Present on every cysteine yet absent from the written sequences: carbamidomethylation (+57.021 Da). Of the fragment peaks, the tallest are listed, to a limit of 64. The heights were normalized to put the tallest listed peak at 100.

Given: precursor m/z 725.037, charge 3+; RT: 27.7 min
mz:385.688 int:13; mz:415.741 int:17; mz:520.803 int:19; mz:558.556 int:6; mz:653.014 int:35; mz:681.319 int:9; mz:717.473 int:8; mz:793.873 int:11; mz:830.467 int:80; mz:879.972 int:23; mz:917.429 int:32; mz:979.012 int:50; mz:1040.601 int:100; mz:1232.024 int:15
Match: SEPTASASTTAEPLPTDKLEK
Estimated confidence: tentative
Precursor neutral mass: 2172.089 Da
Labelled peaks: 415.741 is y7^2; 520.803 is y9^2; 653.014 is y19^3; 830.467 is y7; 879.972 is y17^2; 979.012 is y19^2; 1040.601 is y9

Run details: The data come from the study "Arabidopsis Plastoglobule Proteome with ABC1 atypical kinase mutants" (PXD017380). The sample was taken from Arabidopsis thaliana. Thylakoids pelleted from leaf homogenate; plastoglobules released by sonication and floated on sucrose, lyophilized; SDS-PAGE, lanes cut into 7 or 9 slices, in-gel trypsin digestion; label-free nano-LC-MS/MS on Q Exactive. The enzyme used for digestion was trypsin. Measured on Q Exactive.